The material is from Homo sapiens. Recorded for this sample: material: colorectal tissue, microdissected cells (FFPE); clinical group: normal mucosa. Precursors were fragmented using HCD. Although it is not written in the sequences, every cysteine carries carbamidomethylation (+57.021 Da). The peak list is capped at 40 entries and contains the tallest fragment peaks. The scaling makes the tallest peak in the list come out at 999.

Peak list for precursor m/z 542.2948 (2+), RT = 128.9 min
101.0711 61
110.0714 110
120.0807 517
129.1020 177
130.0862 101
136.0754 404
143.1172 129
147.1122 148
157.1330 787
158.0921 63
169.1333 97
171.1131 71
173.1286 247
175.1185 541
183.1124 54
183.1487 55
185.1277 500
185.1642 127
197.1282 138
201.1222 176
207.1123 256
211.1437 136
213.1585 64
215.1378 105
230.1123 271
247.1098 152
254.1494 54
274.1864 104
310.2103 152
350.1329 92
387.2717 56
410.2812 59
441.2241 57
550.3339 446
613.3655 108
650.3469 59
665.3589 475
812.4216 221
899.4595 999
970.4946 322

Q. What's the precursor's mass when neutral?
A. It comes to 1082.575 Da, via (m/z − 1.00728) × 2.

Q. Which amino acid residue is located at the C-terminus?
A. Arginine, i.e. R.

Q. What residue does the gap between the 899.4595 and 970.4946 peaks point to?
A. A gap of 71.0351 fits alanine (A), residue mass 71.0371.

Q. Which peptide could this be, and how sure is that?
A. LASFDYIVR
Confidence: high
Other possibilities: n/a

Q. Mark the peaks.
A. 175.1185 y1, 274.1864 y2, 387.2717 y3, 550.3339 y4, 665.3589 y5, 812.4216 y6, 899.4595 y7, 970.4946 y8, 185.1277 b2, 158.0921 y1-17, 441.2241 y7-18^2+, 254.1494 b3-18, 157.1330 a2, 185.1642 int IV-28, 213.1585 int IV, 350.1329 int SFD, 120.0807 imm(F), 136.0754 imm(Y)

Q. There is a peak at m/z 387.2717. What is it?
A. m/z 387.2717: y3, the last 3 residues (IVR), charge 1+.